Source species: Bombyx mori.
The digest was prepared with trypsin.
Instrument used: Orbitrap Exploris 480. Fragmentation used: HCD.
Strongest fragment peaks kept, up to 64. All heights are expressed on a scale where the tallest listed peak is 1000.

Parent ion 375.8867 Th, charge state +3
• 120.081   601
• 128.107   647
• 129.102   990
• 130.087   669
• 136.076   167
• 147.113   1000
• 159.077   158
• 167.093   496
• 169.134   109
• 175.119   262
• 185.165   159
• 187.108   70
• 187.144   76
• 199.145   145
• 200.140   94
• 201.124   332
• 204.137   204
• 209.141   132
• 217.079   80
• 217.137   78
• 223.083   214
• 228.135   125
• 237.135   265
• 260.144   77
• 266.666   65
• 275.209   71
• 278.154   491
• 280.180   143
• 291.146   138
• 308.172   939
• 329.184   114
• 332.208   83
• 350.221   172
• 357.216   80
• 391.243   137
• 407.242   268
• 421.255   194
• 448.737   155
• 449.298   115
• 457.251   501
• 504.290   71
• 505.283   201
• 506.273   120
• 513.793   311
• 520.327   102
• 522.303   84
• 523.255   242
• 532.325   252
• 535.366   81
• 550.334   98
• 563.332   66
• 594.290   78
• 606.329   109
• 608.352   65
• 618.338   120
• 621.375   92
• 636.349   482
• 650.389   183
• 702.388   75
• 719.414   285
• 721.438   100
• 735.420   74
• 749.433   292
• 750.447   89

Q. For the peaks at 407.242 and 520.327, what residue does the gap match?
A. Taking the difference yields 113.085, in agreement with leucine or isoleucine (L/I), residue mass 113.084.

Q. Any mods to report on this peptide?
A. Yes. On the peptide: carbamidomethylation on H3.

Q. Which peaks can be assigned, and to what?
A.
129.102,y1-H2O
130.087,y1-NH3
147.113,y1
185.165,a2
260.144,y2-H2O
278.154,y2
329.184,int(LTN)
391.243,y3
407.242,b3
421.255,int(IH(+57.02)L)
448.737,y7-NH3(2+)
457.251,y7(2+)
505.283,y4
513.793,y8(2+)
520.327,b4
522.303,int(IH(+57.02)LT)
563.332,precursor(2+)
606.329,y5
621.375,b5
702.388,y6-NH3
719.414,y6
735.420,b6

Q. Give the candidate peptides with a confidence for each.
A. VIH(+57.02)LTNLMK 0.90

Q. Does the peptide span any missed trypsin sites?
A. Count: 0.

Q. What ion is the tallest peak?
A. The signal at m/z 147.113 corresponds to y1, namely the last residue (K), charge 1+.